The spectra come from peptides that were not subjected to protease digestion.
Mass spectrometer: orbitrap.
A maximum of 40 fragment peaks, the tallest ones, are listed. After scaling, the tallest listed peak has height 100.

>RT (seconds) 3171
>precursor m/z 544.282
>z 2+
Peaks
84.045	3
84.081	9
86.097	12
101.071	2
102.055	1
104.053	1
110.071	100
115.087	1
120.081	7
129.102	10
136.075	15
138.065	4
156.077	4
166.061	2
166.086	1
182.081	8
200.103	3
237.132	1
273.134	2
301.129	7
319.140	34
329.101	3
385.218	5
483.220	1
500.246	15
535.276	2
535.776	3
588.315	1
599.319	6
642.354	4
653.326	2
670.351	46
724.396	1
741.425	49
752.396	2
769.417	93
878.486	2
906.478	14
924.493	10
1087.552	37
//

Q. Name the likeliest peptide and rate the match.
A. RLDDVAVHY [99%]

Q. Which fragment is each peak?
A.
182.08: y(1) +Y
319.14: y(2) +H
588.32: y(5) +VAV
385.22: b(3) +RLD
500.25: b(4) +D
599.32: b(5) +V
670.35: b(6) +A
769.42: b(7) +V
906.48: b(8) +H
301.13: y(2)-H2O
483.22: b(4)-NH3
653.33: b(6)-NH3
752.40: b(7)-NH3
642.35: a(6)
741.43: a(7)
878.49: a(8)
535.28: p-H2O++
1087.55: p
237.13: int VH
86.10: immonium L/I
110.07: immonium H
136.08: immonium Y